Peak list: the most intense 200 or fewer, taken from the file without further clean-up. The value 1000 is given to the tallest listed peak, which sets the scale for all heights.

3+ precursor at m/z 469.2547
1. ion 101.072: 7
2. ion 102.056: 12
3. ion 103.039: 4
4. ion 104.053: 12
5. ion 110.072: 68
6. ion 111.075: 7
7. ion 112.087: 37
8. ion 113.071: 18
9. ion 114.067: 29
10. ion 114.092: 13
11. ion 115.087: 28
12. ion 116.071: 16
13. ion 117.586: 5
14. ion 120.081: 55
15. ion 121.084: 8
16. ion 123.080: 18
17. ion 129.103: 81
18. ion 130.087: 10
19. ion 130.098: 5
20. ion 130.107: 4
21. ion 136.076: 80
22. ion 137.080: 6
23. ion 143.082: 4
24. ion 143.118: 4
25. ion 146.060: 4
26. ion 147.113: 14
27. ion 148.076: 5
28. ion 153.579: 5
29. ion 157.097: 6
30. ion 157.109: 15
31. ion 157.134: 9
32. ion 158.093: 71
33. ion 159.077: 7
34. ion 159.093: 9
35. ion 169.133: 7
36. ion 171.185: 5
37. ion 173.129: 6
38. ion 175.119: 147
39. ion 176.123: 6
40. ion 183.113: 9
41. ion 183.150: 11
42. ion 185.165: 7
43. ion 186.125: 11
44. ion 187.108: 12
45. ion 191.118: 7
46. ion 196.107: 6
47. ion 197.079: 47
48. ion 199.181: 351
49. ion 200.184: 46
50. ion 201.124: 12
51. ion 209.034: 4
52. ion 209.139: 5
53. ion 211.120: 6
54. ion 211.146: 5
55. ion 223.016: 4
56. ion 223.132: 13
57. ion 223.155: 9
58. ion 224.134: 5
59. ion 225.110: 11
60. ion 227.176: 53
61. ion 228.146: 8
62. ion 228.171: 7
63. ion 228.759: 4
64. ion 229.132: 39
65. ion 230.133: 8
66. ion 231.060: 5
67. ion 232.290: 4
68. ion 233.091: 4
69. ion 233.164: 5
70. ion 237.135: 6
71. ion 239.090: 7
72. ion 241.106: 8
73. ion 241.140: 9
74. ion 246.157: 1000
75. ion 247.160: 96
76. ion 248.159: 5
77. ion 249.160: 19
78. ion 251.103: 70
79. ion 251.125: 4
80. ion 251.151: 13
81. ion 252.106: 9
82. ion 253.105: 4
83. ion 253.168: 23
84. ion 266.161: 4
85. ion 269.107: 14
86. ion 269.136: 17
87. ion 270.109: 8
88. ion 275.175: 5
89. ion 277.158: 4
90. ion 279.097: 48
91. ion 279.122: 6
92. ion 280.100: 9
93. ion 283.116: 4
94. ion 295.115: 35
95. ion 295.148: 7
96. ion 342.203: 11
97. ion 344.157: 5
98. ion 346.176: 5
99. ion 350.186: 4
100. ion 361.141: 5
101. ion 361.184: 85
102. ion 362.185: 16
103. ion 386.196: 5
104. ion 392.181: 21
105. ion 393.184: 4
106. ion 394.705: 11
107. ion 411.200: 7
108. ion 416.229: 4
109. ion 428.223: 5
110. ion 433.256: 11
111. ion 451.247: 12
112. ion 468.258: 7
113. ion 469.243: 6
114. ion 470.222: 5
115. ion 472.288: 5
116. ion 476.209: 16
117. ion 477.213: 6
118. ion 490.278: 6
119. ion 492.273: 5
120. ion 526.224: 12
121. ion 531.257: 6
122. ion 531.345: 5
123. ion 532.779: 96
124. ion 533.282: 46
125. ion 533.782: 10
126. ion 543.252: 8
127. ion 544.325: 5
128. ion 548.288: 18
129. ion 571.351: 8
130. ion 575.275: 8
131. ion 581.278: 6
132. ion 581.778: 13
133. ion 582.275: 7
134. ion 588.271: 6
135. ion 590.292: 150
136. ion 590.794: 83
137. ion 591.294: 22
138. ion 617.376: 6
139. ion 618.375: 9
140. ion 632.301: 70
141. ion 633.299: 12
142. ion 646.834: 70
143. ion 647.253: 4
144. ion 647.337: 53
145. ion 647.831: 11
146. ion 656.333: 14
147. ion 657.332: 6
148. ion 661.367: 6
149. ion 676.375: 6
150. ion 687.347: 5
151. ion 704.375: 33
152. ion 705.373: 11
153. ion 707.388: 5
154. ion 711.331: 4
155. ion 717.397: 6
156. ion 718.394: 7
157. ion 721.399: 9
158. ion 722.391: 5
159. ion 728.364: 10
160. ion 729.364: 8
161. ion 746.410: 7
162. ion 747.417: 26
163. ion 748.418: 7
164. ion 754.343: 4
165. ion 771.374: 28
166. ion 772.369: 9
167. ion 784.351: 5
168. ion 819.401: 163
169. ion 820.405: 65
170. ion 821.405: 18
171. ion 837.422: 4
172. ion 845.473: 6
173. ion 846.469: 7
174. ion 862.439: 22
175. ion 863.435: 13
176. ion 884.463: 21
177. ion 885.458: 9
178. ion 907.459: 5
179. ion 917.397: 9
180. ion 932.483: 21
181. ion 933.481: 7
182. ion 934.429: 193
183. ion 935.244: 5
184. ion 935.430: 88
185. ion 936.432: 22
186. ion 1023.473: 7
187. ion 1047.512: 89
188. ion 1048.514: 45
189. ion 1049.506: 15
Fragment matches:
y1+	175.119
y2+	246.157
y3+	361.184
y4+	476.209
y5+	575.275
y6+	632.301
y7++	394.705
y8++	451.247
y9++	532.779
y10++	590.292
y11++	646.834
b2+	227.176
b3+	342.203
y1-H2O+	157.109
y1-NH3+	158.093
y2-H2O+	228.146
y2-NH3+	229.132
y3-NH3+	344.157
y7-NH3+	771.374
y7-NH3++	386.196
y8-NH3+	884.463
y10-NH3++	581.778
a2+	199.181
internal GV-CO	129.103
internal GV	157.097
internal DD	231.060
internal YL-CO	249.160
internal DY-CO	251.103
internal YL	277.158
internal DY	279.097
internal LDY	392.181
internal RGVD	428.223
internal YLR	433.256
internal YLRG	490.278
R-NH3 immonium	112.087
Y immonium	136.076
internal GV-CO isotope	130.107
Y immonium isotope	137.080
y1+ isotope	176.123
a2+ isotope	200.184
y2-NH3+ isotope	230.133
y2+ isotope	247.160
internal DY-CO isotope	252.106
internal DY isotope	280.100
y3+ isotope	362.185
internal LDY isotope	393.184
y4+ isotope	477.213
y9++ isotope	533.282
y9++ 2nd isotope	533.782
y10-NH3++ isotope	582.275
y10++ isotope	590.794
y10++ 2nd isotope	591.294
y6+ isotope	633.299
y11++ isotope	647.337
Proposed peptide: LLDYLRGVDDAR
Confidence in the match: almost certain, 99%
Lower-ranked matches: nothing close
Error: +4.4 ppm; Backbone bonds with an ion: 11 of 11; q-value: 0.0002; Protein match: Small ribosomal subunit protein uS15 (rpsO, A0A0K2GIR7); Residues: 66-77

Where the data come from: Sample: Nitrospira moscoviensis. The sample: strain: M-1; genome: NZ_CP011801.1; material: cells; medium: NOB mineral salts medium with nitrite; setting: membrane bioreactor, steady state; extract: membrane protein fraction (DDM solubilised). The protease here was trypsin. The experiment used Q Exactive as its mass spectrometer.